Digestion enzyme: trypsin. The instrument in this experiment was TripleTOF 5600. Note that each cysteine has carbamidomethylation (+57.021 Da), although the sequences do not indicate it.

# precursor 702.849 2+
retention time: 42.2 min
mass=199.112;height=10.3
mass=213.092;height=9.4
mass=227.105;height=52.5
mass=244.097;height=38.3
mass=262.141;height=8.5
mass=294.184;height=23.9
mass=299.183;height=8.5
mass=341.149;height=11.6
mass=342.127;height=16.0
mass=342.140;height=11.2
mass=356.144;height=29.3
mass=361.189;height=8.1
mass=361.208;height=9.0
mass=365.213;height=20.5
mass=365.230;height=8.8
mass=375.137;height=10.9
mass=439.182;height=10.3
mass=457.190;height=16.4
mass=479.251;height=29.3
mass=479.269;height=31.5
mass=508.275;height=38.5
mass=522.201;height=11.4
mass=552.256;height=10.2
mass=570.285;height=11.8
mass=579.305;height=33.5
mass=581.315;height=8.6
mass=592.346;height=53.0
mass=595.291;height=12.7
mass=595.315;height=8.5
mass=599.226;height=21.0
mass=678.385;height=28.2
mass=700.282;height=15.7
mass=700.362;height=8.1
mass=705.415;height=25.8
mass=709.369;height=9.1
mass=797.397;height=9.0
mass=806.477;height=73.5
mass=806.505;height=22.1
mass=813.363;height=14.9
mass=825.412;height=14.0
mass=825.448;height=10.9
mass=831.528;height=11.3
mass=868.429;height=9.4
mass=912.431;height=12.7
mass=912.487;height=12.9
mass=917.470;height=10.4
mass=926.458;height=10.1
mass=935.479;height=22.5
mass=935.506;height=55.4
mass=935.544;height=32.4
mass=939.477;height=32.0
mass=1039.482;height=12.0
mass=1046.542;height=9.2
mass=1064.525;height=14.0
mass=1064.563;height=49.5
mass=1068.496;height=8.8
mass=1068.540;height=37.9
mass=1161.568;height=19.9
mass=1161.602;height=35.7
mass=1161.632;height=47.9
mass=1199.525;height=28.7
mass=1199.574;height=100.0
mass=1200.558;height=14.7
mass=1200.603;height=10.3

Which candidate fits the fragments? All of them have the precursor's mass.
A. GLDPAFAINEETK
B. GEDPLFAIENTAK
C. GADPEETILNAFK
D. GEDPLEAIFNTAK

C. b and y ions matched in the spectrum: 0 for A, 0 for B, 15 for C and 1 for D.

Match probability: 0.99
Explained peaks: 294.184 is y2, 365.213 is y3, 479.269 is y4, 592.346 is y5, 806.477 is y7, 935.506 is y8, 1064.563 is y9, 1161.602 is y10, 581.315 is y10++, 244.097 is b3, 341.149 is b4, 599.226 is b6, 700.282 is b7, 813.363 is b8, 926.458 is b9, 1046.542 is y9-H2O, 356.144 is internal PEE, 457.190 is internal PEET